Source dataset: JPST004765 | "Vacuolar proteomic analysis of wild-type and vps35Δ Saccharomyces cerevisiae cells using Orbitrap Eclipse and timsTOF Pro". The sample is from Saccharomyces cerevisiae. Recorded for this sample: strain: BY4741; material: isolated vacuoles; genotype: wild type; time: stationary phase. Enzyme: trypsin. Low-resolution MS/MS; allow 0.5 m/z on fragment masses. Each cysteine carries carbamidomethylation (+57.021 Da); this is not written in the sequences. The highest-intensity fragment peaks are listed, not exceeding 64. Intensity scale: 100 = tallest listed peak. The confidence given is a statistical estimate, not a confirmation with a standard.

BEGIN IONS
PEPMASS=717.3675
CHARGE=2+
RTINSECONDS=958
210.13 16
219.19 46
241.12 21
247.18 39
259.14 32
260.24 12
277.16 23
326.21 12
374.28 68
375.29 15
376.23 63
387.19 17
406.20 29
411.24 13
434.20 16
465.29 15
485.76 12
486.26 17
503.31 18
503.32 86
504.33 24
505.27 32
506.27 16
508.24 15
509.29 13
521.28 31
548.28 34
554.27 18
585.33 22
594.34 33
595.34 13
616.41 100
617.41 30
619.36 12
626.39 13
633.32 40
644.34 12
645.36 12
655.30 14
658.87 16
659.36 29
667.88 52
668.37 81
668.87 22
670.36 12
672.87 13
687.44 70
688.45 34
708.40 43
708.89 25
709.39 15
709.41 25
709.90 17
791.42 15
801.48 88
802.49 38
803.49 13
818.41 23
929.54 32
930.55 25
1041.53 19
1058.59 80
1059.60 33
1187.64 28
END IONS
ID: VFEEQNALENLK (confident)
Matched intensity: 61% | Bonds covered: 10 of 11 | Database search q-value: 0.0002 | Protein: Dihydroorotase (URA4, P20051) | Protein positions: 290-301 | Protein's organism: Saccharomyces cerevisiae | Order not fixed by the main ion series: L11-K12
Peak identities:
ion	m/z
a2	219.19
b2	247.18
y2	260.24
y3	374.28
y3 M+1	375.29
b3	376.23
y8^2	465.29
y4-NH3	486.26
y4	503.32
y4 M+1	504.33
b4	505.27
y10^2	594.34
y5	616.41
y5 M+1	617.41
b5	633.32
y11^2	667.88
y6	687.44
y6 M+1	688.45
prec-H2O^2	708.40
y7	801.48
y7 M+1	802.49
b7	818.41
y8	929.54
y9-NH3	1041.53
y9	1058.59
y9 M+1	1059.60
y10	1187.64